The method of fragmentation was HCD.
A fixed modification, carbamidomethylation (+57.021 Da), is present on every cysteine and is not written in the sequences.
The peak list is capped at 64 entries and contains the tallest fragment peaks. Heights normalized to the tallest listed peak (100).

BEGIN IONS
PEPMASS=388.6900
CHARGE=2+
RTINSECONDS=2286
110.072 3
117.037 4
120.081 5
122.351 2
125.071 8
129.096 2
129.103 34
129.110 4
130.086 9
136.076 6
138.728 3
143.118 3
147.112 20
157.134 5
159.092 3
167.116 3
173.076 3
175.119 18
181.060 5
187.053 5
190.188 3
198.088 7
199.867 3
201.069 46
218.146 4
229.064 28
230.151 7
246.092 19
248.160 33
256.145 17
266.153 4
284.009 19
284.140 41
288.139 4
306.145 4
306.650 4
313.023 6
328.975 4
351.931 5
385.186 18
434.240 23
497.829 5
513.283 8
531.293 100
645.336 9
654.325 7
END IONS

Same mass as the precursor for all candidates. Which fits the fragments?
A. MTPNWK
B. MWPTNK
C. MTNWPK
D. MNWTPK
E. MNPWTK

Choice E, MNPWTK. Matched b and y ions: 2 for A, 2 for B, 2 for C, 5 for D and 7 for E.

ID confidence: 99%
Fragment matches:
531.293 y4
284.140 internal PW
129.103 y1-H2O
248.160 y2
229.064 b2-NH3
434.240 y3
147.112 y1
246.092 b2
385.186 internal PWT
256.145 internal PW-CO
645.336 y5
130.086 y1-NH3
513.283 y4-H2O
230.151 y2-H2O
266.153 y4²⁺
159.092 immonium W